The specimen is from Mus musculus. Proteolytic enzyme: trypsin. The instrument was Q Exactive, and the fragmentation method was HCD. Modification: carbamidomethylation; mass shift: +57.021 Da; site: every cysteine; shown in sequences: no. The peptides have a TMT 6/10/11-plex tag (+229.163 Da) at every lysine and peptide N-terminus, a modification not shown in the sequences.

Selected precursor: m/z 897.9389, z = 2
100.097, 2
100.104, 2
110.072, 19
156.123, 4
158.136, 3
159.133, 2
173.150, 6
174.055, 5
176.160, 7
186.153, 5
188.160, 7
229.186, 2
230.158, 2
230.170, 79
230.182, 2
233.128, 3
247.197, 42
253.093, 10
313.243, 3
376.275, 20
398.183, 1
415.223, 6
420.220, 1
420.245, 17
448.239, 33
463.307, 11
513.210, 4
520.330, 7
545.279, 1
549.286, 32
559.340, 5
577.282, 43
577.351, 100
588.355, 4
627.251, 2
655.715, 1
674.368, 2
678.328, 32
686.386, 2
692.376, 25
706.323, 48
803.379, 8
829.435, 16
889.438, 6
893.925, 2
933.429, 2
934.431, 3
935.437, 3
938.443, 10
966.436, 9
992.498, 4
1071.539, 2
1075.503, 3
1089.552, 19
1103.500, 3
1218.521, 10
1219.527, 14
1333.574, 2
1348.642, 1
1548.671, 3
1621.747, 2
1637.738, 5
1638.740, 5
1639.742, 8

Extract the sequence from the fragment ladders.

The precursor, m/z 897.9389 with charge state 2+, has neutral mass 1793.863 Da.

y ions, from the C-terminus, starting at water plus a proton (19.018):
y1 376.275: +357.257 = K(+229.16)
y2 463.307: +87.032 = S
y3 520.330: +57.023 = G
y4 577.351: +57.021 = G
y5 692.376: +115.025 = D
y6 829.435: +137.059 = H
y7 992.498: +163.063 = Y
y8 1089.552: +97.054 = P
Gap from the last y ion to MH+: 705.32 = residues not identified by this step

Starting from a proton (1.007), the b series reads from the N-terminus:
b? 448.239: +447.232 = tentatively A + M(+15.99), or M + S, after taking off the terminal +229.16, order unknown
b? 577.282: +129.043 = E
b? 706.323: +129.041 = E
b? 803.379: +97.056 = P
b? 966.436: +163.057 = Y
b? 1103.500: +137.064 = H
b? 1218.521: +115.021 = D

Combined: [447.232]EEPYHDGGSK. These steps give only the mass of each gap.

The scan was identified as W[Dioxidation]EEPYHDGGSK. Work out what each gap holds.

447.232: [TMT6plex]-W[Dioxidation], 447.232 by calculation
Calculated mass 1793.863 Da; observed 1793.863 Da.

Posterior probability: 0.90
Assigned peaks: 110.072 is imm H; 230.170 is intact tag; 253.093 is internal HD; 376.275 is y1; 398.183 is internal PYH; 415.223 is y6^2; 420.245 is a1; 448.239 is b1; 463.307 is y2; 513.210 is internal PYHD; 520.330 is y3; 545.279 is y8^2; 549.286 is a2; 559.340 is y4-H2O; 577.282 is b2; 577.351 is y4; 627.251 is internal PYHDGG; 674.368 is y5-H2O; 678.328 is a3; 692.376 is y5; 706.323 is b3; 803.379 is b4; 829.435 is y6; 938.443 is a5; 966.436 is b5; 992.498 is y7; 1071.539 is y8-H2O; 1075.503 is a6; 1089.552 is y8; 1103.500 is b6; 1218.521 is b7; 1219.527 is b7 M+1